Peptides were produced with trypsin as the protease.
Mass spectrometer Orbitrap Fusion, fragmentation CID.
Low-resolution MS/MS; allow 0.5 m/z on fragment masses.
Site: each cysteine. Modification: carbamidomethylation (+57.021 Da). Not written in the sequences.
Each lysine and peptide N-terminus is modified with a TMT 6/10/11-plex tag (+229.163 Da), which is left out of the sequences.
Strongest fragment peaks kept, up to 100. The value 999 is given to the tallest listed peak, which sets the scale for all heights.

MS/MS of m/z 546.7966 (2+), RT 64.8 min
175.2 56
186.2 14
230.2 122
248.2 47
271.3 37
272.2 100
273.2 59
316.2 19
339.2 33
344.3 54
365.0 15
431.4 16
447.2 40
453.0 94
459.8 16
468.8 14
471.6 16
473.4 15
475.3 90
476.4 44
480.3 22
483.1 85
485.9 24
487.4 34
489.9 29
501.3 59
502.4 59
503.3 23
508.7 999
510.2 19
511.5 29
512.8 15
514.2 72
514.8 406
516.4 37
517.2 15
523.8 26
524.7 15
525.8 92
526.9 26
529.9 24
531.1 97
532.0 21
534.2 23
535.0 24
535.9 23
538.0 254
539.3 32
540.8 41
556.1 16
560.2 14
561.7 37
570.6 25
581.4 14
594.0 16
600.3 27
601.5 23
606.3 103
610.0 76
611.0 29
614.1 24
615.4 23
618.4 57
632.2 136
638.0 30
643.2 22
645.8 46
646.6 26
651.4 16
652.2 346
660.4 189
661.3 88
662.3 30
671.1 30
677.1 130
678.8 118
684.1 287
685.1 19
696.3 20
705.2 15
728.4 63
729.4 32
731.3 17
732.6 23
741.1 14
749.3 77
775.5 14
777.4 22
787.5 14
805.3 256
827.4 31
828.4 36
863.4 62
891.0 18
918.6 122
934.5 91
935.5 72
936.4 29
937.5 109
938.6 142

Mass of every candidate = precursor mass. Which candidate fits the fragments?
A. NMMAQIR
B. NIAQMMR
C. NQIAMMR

NMMAQIR (A).

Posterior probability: 99%
Fragment assignments:
175.2  y1+
344.3  b1+
447.2  a2+
475.3  b2+
487.4  y4+
538.0  p-H2O++
606.3  b3+
618.4  y5+
660.4  b4-NH3+
661.3  b4-NH3+ isotope
677.1  b4+
749.3  y6+
805.3  b5+
918.6  b6+